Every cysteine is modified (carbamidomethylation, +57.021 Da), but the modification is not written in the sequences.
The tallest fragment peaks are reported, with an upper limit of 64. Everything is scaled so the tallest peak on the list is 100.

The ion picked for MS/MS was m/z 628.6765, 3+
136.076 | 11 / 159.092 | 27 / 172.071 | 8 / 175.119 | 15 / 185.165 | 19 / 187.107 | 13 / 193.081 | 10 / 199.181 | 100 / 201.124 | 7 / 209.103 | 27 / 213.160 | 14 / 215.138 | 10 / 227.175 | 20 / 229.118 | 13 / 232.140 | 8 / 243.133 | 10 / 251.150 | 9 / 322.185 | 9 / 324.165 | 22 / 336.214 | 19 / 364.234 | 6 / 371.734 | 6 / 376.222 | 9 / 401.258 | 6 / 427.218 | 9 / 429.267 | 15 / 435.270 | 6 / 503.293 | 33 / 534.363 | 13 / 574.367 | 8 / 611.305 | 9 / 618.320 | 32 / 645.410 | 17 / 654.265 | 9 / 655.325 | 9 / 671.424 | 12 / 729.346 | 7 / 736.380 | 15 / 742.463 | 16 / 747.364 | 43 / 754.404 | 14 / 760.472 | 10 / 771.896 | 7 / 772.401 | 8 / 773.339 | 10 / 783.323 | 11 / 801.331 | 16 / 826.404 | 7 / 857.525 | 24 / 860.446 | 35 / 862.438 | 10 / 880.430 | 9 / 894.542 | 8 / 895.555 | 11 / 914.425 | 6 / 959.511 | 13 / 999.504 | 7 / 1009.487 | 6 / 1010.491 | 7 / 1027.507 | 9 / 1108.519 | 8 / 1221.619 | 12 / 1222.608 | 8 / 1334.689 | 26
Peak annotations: 187.107: y2 +AP | 324.165: y3 +H | 760.472: y7 | 857.525: y8 +P | 429.267: y8(2+) | 736.380: y13(2+) | 227.175: b2 +LI | 880.430: b7 | 1027.507: b8 +F | 611.305: b10(2+) +PP | 1334.689: b11 +L | 1009.487: b8-H2O | 199.181: a2 | 999.504: a8 | 322.185: int. LHA | 364.234: int. LLH | 435.270: int. LLHA | 534.363: int. PPLLL | 574.367: int. PLLLH | 645.410: int. PLLLHA | 671.424: int. PPLLLH | 159.092: imm(W) | 1010.491: b8-H2O M+1
Proposed peptide: LIWQDHSFPPLLLHAP (prob. 99%)
Modifications: none
Formula: C92H134N22O21
Precursor error: -0.9 ppm
Share of listed intensity explained: 42%
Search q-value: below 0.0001
Protein's organism: Frankia alni
Measured neutral mass: 1883.008 Da
Further peaks fit a co-eluting peptide: GNPTVEVEVVLEDGTLGR, 3+, precursor 628.66. Ions: 172.071: b2 | 175.119: y1 | 232.140: y2 | 503.293: y5 | 618.320: y6 | 747.364: y7 | 860.446: y8 | 959.511: y9

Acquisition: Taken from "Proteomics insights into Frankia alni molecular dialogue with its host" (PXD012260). The material is from Frankia alni ACN14a. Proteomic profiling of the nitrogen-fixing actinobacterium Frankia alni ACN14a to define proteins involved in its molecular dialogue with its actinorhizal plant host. Sample details: strain: ACN14a. The proteins underwent trypsin digestion. The data come from Q Exactive.